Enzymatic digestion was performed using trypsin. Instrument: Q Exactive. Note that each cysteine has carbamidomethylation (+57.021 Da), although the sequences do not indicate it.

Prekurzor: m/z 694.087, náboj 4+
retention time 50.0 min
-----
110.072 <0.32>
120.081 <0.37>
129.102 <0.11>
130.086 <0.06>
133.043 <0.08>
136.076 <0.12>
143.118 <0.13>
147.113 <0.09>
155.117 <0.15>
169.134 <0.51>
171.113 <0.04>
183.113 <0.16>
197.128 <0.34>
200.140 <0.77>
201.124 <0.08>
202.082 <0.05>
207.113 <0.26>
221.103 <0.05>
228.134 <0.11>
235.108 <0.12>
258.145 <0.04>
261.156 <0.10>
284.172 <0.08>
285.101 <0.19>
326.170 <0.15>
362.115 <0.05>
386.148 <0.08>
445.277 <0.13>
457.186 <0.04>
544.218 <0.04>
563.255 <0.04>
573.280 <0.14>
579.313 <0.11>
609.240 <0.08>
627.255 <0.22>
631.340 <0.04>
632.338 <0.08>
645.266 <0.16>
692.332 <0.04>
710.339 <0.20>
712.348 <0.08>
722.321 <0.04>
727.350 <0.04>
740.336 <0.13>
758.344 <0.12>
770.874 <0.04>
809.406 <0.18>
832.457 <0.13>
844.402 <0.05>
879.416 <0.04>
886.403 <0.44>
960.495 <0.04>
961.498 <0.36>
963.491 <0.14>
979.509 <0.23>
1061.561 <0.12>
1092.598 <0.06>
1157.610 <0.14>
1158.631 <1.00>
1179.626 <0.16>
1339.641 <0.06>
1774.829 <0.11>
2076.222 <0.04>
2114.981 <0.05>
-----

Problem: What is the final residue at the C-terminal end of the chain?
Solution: K, lysine.

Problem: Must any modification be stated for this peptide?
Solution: Yes, record oxidation on M1.

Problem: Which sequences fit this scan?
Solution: {"M[Oxidation]HTASTIAGISFSNCSLGIVHSMAHK": "very strong, 99%"}

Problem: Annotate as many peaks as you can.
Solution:
- y1 +K, 147.113
- y2 +H, 284.172
- y5 +SMA, 573.280
- y6 +H, 710.339
- y7 +V, 809.406
- y9 +GI, 979.509
- y10 +L, 1092.598
- y11 +S, 1179.626
- y12 +C, 1339.641
- y13++ +N, 727.350
- y14++ +S, 770.874
- y15++ +F, 844.402
- y16 +S, 1774.829
- b2 +M[Oxidation]H, 285.101
- b3 +T, 386.148
- b4 +A, 457.186
- b5 +S, 544.218
- b6 +T, 645.266
- b7 +I, 758.344
- b9 +AG, 886.403
- y1-H2O, 129.102
- y1-NH3, 130.086
- y6-H2O, 692.332
- y9-H2O, 961.498
- y16-NH3++, 879.416
- b2-CH4SO, 221.103
- b6-H2O, 627.255
- b7-H2O, 740.336
- int GI-CO, 143.118
- int GI, 171.113
- int IS-H2O, 183.113
- int IS, 201.124
- int SN, 202.082
- int SF-CO, 207.113
- int SF, 235.108
- int GIS, 258.145
- Imm-H, 110.072
- Imm-F, 120.081
- Imm-C(cam), 133.043

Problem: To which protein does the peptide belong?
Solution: Iron-containing alcohol dehydrogenase (TPE_0336, S5ZJU8, Treponema pedis), residues 242 to 267.

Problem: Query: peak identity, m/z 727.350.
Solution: You are looking at y13++ at m/z 727.350, which corresponds to the last 13 residues (NCSLGIVHSMAHK), charge 2+.